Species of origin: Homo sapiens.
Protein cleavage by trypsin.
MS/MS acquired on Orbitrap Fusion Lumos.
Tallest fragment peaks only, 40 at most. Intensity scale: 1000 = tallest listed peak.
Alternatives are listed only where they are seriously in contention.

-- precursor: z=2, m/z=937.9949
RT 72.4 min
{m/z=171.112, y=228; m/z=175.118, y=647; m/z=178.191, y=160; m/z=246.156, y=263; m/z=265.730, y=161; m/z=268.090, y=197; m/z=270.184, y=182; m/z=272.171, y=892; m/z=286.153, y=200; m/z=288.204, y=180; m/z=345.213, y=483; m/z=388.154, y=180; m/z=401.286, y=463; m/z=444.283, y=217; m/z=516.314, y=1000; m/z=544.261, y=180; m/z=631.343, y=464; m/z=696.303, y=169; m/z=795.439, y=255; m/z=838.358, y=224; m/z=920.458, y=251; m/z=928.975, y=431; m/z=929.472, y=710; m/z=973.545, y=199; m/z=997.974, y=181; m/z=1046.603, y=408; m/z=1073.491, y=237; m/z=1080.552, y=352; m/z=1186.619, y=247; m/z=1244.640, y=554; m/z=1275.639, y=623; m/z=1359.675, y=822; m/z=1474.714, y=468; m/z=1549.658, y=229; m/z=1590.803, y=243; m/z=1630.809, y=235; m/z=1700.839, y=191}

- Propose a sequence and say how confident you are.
  REPWLLPSQHN[+0.9840]DIIR
Assignment confidence: 99%
Runners-up: nothing close

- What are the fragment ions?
  175.12 is y1; 286.15 is b2; 288.20 is y2; 401.29 is y3; 516.31 is y4; 631.34 is y5; 795.44 is b6; 928.98 is prec-H2O++; 929.47 is prec-NH3++; 1080.55 is y9; 1244.64 is b10; 1359.68 is b11; 1474.71 is b12

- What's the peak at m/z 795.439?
  The signal at m/z 795.439 is annotated b6: the first 6 residues (REPWLL), charge 1+.